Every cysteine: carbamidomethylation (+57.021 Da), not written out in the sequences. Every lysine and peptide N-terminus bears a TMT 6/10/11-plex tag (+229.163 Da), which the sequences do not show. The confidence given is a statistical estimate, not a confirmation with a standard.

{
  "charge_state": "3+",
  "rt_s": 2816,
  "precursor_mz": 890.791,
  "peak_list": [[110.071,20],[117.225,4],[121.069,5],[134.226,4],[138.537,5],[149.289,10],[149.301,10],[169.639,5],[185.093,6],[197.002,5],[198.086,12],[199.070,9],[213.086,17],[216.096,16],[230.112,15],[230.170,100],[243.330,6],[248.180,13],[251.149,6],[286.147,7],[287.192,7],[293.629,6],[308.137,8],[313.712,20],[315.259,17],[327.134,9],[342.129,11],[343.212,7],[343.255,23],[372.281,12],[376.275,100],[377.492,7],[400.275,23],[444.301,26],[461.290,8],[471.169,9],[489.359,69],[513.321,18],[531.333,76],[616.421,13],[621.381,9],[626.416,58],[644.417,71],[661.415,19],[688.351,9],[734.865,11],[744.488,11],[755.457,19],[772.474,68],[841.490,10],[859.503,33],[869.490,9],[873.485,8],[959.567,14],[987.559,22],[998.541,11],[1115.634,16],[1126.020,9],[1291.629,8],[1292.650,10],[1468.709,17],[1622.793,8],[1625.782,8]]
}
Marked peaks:
y1	376.275
y2	489.359
y3	626.416
y3^2	313.712
y4	755.457
y5	869.490
y6	998.541
y10	1468.709
y10^2	734.865
b1	343.255
b2	444.301
b3	531.333
b4	644.417
b5	772.474
b6	859.503
b7	987.559
b8	1115.634
b3-H2O	513.321
b6-H2O	841.490
a1	315.259
a4	616.421
a7	959.567
internal-SP	185.093
internal-QS-H2O	198.086
internal-PD	213.086
internal-QS	216.096
internal-HL	251.149
internal-PDE	342.129
internal-PDEE	471.169
imm H	110.071
whole tag	230.170
Leading candidate: ITSLQSQQSPDEEENEHLK
Estimated confidence: very high
Calculated mass: 2669.3550 Da
Explained intensity: 77%
Bond coverage: 15 of 18
Protein match: Cerebellar degeneration-related protein 2 (Cdr2, P97817)
Position in protein: 180-198
Species: Mus musculus
Observed mass: 2669.351 Da

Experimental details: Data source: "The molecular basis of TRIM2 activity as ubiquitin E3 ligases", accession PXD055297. Species in the dataset: Homo sapiens and Mus musculus. Lysis, reduction/alkylation, SP3 trypsin digestion, TMT isobaric labelling, pooling, offline high pH reversed-phase fractionation; nanoLC C18 with DDA on Orbitrap Fusion Lumos, positive mode. Experimental condition: method: TMT isobaric labelling, high pH reversed-phase fractionation, nanoLC-MS/MS DDA; fraction: fraction 10. Proteolytic enzyme: trypsin. Peptides were fragmented with HCD.